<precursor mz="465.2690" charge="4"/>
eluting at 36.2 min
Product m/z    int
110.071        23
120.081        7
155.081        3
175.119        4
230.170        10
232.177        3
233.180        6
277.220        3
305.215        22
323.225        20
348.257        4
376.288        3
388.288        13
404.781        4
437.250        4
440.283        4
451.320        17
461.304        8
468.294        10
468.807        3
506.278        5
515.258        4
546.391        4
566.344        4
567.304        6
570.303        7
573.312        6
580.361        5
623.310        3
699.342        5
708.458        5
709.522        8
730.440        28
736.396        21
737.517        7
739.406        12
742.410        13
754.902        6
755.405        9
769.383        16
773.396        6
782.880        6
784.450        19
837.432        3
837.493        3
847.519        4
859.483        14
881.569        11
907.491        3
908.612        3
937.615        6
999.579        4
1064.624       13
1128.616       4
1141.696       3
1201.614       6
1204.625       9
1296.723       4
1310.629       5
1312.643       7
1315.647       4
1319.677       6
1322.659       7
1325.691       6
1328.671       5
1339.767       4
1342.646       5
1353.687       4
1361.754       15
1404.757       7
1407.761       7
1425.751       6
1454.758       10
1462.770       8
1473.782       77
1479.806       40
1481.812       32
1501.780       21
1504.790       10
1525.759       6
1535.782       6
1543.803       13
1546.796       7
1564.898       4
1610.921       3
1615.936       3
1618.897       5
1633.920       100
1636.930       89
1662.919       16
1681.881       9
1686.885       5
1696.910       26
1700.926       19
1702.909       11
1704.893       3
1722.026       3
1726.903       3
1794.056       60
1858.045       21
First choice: [TMTpro]-K[TMTpro]M[Oxidation]DELGSK[TMTpro] + a sodium ion in place of a proton (+21.982 Da) (site open)
Conf.: very weak, 25%
Other possibilities: none of these - moderate, 75%
Ions assigned: 451.320 y1, 708.458 y4, 859.483 y5, 737.517 b1, 999.579 b3, 709.522 a1, 1858.045 precursor, 305.215 whole tag

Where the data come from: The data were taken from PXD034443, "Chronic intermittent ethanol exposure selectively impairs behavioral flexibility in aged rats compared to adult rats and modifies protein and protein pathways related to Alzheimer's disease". Source species: Rattus norvegicus. The enzyme used for digestion was trypsin. For these measurements the instrument was Q Exactive HF.